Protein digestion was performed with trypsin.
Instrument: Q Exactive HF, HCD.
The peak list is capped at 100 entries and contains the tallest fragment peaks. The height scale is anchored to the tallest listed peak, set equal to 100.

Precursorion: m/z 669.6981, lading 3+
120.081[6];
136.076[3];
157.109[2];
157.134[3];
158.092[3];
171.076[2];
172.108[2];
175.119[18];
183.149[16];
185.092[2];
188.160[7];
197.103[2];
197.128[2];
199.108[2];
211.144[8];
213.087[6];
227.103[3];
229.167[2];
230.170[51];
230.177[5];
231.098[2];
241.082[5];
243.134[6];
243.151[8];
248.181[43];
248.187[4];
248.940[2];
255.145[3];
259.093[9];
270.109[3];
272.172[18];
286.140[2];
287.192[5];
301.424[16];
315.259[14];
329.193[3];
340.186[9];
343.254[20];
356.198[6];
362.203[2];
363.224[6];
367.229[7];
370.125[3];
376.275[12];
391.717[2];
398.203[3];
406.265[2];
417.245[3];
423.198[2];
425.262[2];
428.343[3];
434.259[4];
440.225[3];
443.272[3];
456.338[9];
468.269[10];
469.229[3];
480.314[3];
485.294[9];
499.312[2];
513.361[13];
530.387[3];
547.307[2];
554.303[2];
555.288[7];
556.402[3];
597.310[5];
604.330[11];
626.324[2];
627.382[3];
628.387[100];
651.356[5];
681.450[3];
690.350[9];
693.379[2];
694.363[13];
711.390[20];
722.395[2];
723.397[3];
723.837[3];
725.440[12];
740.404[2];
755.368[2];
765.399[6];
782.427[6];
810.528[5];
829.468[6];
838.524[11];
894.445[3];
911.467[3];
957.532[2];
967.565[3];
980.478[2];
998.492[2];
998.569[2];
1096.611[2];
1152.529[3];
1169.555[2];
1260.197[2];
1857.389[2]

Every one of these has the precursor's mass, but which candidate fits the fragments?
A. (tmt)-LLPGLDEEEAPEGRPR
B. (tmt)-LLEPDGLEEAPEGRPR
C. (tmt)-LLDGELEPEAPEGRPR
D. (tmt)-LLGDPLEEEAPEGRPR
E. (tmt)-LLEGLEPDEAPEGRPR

D, sequence (tmt)-LLGDPLEEEAPEGRPR. Match counts for b and y ions: 15 for A, 13 for B, 14 for C, 19 for D and 12 for E.

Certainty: 99%
Peak assignments: 175.12 y1 +R, 272.17 y2 +P, 485.29 y4 +GR, 243.15 y4++, 711.39 y6 +PE, 356.20 y6++, 782.43 y7 +A, 391.72 y7++, 911.47 y8 +E, 1169.56 y10 +EE, 690.35 y12++ +PL, 343.25 b1 +(tmt)-L, 456.34 b2 +L, 513.36 b3 +G, 628.39 b4 +D, 725.44 b5 +P, 838.52 b6 +L, 967.57 b7 +E, 1096.61 b8 +E, 157.11 y1-H2O, 158.09 y1-NH3, 255.15 y2-NH3, 468.27 y4-NH3, 597.31 y5-NH3, 693.38 y6-H2O, 694.36 y6-NH3, 765.40 y7-NH3, 894.45 y8-NH3, 1152.53 y10-NH3, 315.26 a1, 428.34 a2, 810.53 a6, 183.15 int. PL-CO, 185.09 int. DP-CO, 199.11 int. PE-CO, 211.14 int. PL, 213.09 int. DP, 227.10 int. PE, 231.10 int. EE-CO, 241.08 int. EE-H2O, 243.13 int. LE, 259.09 int. EE, 270.11 int. GDP, 286.14 int. LGD, 340.19 int. PLE, 440.23 int. PEGR, 469.23 int. PLEE, 230.17 cleaved tag